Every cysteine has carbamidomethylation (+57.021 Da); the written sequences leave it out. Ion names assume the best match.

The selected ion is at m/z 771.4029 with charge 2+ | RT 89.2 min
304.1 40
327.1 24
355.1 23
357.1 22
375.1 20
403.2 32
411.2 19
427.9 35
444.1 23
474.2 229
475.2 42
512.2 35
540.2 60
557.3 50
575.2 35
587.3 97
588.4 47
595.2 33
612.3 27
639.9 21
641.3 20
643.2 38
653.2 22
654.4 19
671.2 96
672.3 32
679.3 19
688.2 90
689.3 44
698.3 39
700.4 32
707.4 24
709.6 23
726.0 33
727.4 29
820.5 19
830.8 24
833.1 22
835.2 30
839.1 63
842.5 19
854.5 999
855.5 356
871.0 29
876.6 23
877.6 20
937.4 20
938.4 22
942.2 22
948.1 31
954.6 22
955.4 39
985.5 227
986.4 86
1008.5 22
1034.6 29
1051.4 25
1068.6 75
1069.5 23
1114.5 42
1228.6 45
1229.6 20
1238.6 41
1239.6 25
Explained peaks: 304.1 [y2], 403.2 [y3], 474.2 [y4], 587.3 [y5], 700.4 [y6], 854.5 [y8], 985.5 [y9], 1114.5 [y10], 1228.6 [y11], 557.3 [b5], 688.2 [b6], 955.4 [b9], 1068.6 [b10], 1238.6 [b12], 411.2 [b4-17], 540.2 [b5-17], 671.2 [b6-17], 937.4 [b9-18], 938.4 [b9-17], 1051.4 [b10-17], 475.2 [y4+i], 588.4 [y5+i], 672.3 [b6-17+i], 689.3 [b6+i], 855.5 [y8+i], 986.4 [y9+i], 1069.5 [b10+i], 1229.6 [y11+i], 1239.6 [b12+i]
Assignment: IAENEMPGLIAVRE 99%
PTMs: none; Elemental formula: C66H112N18O22S; Error: -0.4 ppm; Matched intensity: 76%; Backbone bonds with an ion: 9 of 13; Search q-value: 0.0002; From protein: Adenosylhomocysteinase (pi047, O13639); Location: 23-36; Neutral mass: 1540.791 Da; Residues the ladder does not order: I1-E3, P7-G8, R13-E14

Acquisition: The origin of the sample is Schizosaccharomyces pombe OY26. Experimental condition: strain: oy26; material: whole cell lysate; extract: in-gel digest with GluC. Proteolysis was carried out with Glu-C. MS instrument: LTQ Orbitrap Elite | fragmentation: CID. Low-resolution MS/MS; allow 0.5 m/z on fragment masses.